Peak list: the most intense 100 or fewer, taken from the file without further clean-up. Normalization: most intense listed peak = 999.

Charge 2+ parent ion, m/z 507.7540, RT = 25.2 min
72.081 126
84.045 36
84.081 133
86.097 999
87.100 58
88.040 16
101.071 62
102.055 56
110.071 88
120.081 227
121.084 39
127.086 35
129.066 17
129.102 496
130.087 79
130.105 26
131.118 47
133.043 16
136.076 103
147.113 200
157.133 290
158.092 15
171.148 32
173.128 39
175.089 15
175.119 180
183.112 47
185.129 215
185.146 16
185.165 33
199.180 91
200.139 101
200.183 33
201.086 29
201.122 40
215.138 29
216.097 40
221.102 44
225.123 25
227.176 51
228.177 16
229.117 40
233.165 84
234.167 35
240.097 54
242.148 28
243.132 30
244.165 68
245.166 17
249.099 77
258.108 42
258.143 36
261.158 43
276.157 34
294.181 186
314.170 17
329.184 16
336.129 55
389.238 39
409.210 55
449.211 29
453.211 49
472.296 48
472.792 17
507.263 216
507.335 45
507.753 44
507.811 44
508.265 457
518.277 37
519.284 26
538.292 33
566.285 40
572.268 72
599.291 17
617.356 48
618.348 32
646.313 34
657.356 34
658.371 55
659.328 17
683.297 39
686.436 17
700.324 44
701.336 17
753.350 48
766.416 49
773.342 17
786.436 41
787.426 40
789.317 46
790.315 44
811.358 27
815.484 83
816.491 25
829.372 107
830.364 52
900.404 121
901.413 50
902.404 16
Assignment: LAEQYDFK isolated at M+1
ID confidence: 90%
Other possibilities: [Gln->pyro-Glu]-QHSLIYDR (prob. 5%)
Assigned peaks (first sequence):
84.045  Imm-E-H2O
84.081  Imm-K-NH3
86.097  Imm-L/I
87.100  Imm-L/I M+1
88.040  Imm-D
101.071  Imm-Q
102.055  Imm-E
120.081  Imm-F
121.084  Imm-F M+1
129.102  y1-H2O
130.087  y1-NH3
130.105  y1-H2O M+1
136.076  Imm-Y
147.113  y1
157.133  a2
185.129  b2
201.086  internal AE
240.097  internal EQ-H2O
258.108  internal EQ
294.181  y2
314.170  b3
409.210  y3
572.268  y4
683.297  y5-NH3
700.324  y5
811.358  y6-H2O
829.372  y6
900.404  y7
901.413  y7 M+1

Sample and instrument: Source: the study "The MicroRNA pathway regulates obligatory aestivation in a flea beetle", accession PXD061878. Species: Psylliodes chrysocephalus. Sample details: material: whole body, adult females (pool of 4). The peptides come from proteins digested with trypsin. Precursors were fragmented using HCD; instrument: Q Exactive.